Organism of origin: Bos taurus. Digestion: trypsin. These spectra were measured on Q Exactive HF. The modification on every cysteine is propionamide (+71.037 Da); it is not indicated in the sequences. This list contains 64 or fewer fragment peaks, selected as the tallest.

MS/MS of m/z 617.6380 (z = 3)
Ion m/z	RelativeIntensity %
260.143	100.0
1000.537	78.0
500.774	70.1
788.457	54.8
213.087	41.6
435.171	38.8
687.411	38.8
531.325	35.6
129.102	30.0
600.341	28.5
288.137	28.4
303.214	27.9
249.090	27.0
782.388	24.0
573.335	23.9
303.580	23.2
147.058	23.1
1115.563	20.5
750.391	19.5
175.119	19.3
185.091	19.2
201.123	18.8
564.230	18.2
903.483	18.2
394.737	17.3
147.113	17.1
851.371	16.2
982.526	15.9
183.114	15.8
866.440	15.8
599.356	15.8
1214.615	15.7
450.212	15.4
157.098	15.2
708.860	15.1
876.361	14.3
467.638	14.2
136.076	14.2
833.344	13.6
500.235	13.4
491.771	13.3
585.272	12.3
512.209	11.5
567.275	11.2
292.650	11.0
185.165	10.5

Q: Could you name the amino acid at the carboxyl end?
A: K, lysine.

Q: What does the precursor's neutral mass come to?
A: Taking the proton mass 1.00728 off the m/z and then multiplying by 3 gives 1849.892 Da.

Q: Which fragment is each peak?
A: y1-18 129.102, a1 147.058, y1 147.113, internal GV 157.098, internal TV-18 183.114, internal DP-28 185.091, internal TV 201.123, internal DP 213.087, internal M[Oxidation]T 249.090, a2 260.143, b2 288.137, y2 303.214, y7^2+ 394.737, b3 435.171, y9-18^2+ 491.771, y9^2+ 500.774, y4 531.325, y6 687.411, y13^2+ 708.860, y14-64^2+ 750.391, y14^2+ 782.388, y7 788.457, b7-18 833.344, b7 851.371, y8 903.483, y9-18 982.526, y9 1000.537, y10 1115.563, y11 1214.615

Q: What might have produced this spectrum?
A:
1) CIM[Oxidation]TTVDPDTGVIDRK | secure